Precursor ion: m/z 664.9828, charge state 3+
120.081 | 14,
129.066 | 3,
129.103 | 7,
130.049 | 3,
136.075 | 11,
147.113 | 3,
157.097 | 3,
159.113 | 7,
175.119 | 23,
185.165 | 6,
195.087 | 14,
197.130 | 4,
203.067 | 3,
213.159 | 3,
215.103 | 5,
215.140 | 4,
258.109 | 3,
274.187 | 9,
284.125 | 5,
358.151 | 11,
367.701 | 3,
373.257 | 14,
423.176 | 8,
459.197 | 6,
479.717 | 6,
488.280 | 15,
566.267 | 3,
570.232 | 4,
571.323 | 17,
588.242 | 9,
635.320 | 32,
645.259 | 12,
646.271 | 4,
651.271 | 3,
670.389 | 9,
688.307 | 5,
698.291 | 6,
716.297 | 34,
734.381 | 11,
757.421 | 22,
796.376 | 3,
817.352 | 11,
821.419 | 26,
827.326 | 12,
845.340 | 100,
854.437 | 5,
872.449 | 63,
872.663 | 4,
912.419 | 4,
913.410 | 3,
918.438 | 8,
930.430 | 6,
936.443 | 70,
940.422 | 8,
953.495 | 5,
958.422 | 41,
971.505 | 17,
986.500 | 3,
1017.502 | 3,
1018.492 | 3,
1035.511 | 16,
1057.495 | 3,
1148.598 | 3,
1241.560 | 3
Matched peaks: 175.12 -> y1, 274.19 -> y2, 373.26 -> y3, 488.28 -> y4, 635.32 -> y5, 734.38 -> y6, 367.70 -> y6++, 821.42 -> y7, 936.44 -> y8, 1035.51 -> y9, 1148.60 -> y10, 195.09 -> b2, 358.15 -> b3, 459.20 -> b4, 588.24 -> b5, 645.26 -> b6, 716.30 -> b7, 845.34 -> b8, 423.18 -> b8++, 958.42 -> b9, 479.72 -> b9++, 1057.50 -> b10, 571.32 -> y5-CH4SO, 670.39 -> y6-CH4SO, 757.42 -> y7-CH4SO, 872.45 -> y8-CH4SO, 918.44 -> y8-H2O, 1017.50 -> y9-H2O, 1018.49 -> y9-NH3, 570.23 -> b5-H2O, 698.29 -> b7-H2O, 827.33 -> b8-H2O, 940.42 -> b9-H2O, 1241.56 -> b12-H2O, 688.31 -> a7, 817.35 -> a8, 930.43 -> a9, 129.07 -> GA internal, 185.17 -> LV-CO internal, 203.07 -> DS internal, 213.16 -> LV internal, 215.10 -> VD internal, 258.11 -> EGA internal, 136.08 -> immonium Y
Candidate: GHYTEGAELVDSVM[Oxidation]DVVR
Posterior probability: 99%
Alternatives: none found
Mods: oxidation on M14
Molecular formula: C84H133N23O31S
Error: +0.4 ppm
Bonds covered: 16 of 17
Order not shown by the fragments: G1-H2

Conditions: Protein digestion was performed with trypsin. The measurements were made on Q Exactive HF.